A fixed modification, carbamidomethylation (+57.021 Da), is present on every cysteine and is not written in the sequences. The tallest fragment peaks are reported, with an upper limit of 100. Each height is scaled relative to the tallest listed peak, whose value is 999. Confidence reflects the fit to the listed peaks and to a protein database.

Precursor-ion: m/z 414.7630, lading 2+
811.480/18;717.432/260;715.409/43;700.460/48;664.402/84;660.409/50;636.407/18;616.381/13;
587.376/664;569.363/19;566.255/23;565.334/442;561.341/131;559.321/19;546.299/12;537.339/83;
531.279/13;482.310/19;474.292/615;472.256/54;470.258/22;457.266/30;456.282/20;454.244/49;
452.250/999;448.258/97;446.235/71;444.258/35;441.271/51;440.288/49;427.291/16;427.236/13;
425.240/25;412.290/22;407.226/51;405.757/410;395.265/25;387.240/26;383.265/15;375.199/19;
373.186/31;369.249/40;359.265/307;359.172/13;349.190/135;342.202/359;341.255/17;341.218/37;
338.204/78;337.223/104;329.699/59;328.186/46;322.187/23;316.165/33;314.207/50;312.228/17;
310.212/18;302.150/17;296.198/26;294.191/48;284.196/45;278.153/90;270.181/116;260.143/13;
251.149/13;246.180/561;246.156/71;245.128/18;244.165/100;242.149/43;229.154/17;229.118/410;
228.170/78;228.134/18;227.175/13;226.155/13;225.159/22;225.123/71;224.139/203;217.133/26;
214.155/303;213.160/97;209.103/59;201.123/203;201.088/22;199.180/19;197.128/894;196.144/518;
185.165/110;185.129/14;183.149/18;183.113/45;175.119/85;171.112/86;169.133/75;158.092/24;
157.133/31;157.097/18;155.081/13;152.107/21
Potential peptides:
#1 QILDIVK - 0.50
#2 QIIDIVK - 0.50
These differ only by I and L, which have the same mass.
Fragment assignments, taking the likeliest candidate:
y2 +VK: 246.180
y3 +I: 359.265
y4 +D: 474.292
y5 +L: 587.376
y5^2: 294.191
y6 +I: 700.460
b2 +QI: 242.149
b4 +LD: 470.258
y2-H2O: 228.170
y2-NH3: 229.154
y3-H2O: 341.255
y4-H2O: 456.282
y4-NH3: 457.266
y5-H2O: 569.363
b2-H2O: 224.139
b2-NH3: 225.123
b3-H2O: 337.223
b3-NH3: 338.204
b4-H2O: 452.250
b5-H2O: 565.334
b6-H2O: 664.402
a2: 214.155
precursor-H2O^2: 405.757
int. IV-CO: 185.165
int. IL-CO: 199.180
int. LD-CO: 201.123
int. IV: 213.160
int. IL: 227.175
int. LD: 229.118
int. DIV: 328.186
int. ILD: 342.202
int. LDIV: 441.271
Looks chimeric with: IGVLVAMK, 2+, precursor 415.76. Ions: b2 171.112, b3 270.181, y2 278.153, y3 349.190, b4 383.265, y4 448.258, y5 561.341, y6 660.409, y7 717.432

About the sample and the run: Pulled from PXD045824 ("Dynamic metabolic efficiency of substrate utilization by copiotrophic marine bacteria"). The study covers Alteromonas macleodii and Ruegeria pomeroyi DSS-3. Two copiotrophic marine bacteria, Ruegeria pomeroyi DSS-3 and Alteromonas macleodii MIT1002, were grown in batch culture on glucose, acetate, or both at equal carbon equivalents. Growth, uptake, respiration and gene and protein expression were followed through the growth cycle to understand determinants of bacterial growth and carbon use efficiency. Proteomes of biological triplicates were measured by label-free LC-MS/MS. Conditions of this sample: strain: DSS-3; material: cells; medium: acetate. Protease for the digest: trypsin. Source instrument: Orbitrap Fusion.